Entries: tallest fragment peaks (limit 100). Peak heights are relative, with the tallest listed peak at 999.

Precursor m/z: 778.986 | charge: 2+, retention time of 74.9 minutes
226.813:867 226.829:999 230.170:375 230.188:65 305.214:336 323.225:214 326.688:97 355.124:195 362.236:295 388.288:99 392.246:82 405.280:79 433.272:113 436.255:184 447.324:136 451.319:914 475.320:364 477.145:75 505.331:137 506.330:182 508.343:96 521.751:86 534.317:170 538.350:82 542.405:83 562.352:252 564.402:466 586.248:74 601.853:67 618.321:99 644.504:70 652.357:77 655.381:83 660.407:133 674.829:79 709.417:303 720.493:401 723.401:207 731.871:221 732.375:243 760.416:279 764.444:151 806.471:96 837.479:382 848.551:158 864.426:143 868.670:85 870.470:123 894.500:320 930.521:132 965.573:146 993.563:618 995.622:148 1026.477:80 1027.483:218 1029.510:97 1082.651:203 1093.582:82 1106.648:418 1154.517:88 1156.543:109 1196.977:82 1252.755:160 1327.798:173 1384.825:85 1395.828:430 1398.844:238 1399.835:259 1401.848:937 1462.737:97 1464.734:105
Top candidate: [TMTpro]-GISFQGVIK[TMTpro] (99%)
Modifications: a TMTpro tag on the N-terminus and a TMTpro tag on K9
Calculated mass: 1555.9583 Da
Cleavages seen: 8 of 8
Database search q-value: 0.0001
Protein: Cell wall surface anchor family protein (Bd2439, Q6MKF5)
Protein positions: 23-31
Protein's organism: Bdellovibrio bacteriovorus
Order taken from the database: none
Identified fragments:
305.214 intact tag
362.236 b1
447.324 a2
451.319 y1
475.320 b2
562.352 b3
564.402 y2
709.417 b4
720.493 y4
837.479 b5
848.551 y5
894.500 b6
965.573 a7
993.563 b7
995.622 y6
1082.651 y7
1106.648 b8
Further peaks fit a co-eluting peptide: [TMTpro]-SLM[Oxidation]AFPPLQYTGSPSTASR (3+), giving b2 505.331, y6 618.321, b4 723.401, b5 870.470, y10 1026.477

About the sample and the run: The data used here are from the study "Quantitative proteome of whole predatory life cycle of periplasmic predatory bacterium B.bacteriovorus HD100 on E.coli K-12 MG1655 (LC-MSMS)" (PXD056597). Taxon: Bdellovibrio bacteriovorus HD100. Sample conditions: strain: HD100 and K-12 MG1655; material: cell pellet; genotype: wild type; medium: Ca/HEPES buffer. Digestion protease: trypsin. Tandem mass spectra were obtained on Orbitrap Fusion Lumos.